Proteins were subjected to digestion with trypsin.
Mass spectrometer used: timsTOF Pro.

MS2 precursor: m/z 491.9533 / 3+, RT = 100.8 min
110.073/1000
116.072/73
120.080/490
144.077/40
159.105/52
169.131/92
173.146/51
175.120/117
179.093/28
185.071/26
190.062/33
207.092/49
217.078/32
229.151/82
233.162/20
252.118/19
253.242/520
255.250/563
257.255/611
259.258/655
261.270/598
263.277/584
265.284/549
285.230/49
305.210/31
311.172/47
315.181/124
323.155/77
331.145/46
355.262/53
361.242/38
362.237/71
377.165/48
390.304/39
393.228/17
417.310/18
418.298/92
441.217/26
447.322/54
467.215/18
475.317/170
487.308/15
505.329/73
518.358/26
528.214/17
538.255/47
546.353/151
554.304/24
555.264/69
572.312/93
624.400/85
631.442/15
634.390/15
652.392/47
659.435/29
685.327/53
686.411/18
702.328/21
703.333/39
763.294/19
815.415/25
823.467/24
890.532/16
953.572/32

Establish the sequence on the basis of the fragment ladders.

With a charge of 3+, the precursor at m/z 491.9533 amounts to 1472.838 Da as a neutral molecule.

y series, C-terminal end first, starting from the mass of water plus a proton (19.018):
y1 175.120: +156.102 = R
y3 441.217: +266.097 = tentatively E + H, order unknown
y4 555.264: +114.047 = N
y5 702.328: +147.064 = F
y6 815.415: +113.087 = L/I
Step from the final y ion to the whole peptide (MH+): 658.43 = an unresolved gap

From the N-terminus, the b series, with one proton (1.007) as its origin:
b1 362.237: +361.230 = G with the terminal +304.21
b2 475.317: +113.080 = L/I
b3 546.353: +71.036 = A
b4 659.435: +113.082 = L/I

That gives [TMTpro]-GLALLFN{266.097}R; these steps do not settle the rest. L = Leu or Ile.

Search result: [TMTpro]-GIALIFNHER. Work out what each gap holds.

Gap 266.097 -> HE (266.102)
The peptide's calculated mass is 1472.842 Da.

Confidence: 99%
Annotation:
* 175.12 = y1
* 441.22 = y3
* 555.26 = y4
* 702.33 = y5
* 815.42 = y6
* 362.24 = b1
* 475.32 = b2
* 546.35 = b3
* 659.44 = b4
* 447.32 = a2
* 518.36 = a3
* 631.44 = a4
* 528.21 = FNHE internal
* 110.07 = Imm-H
* 120.08 = Imm-F
* 305.21 = intact tag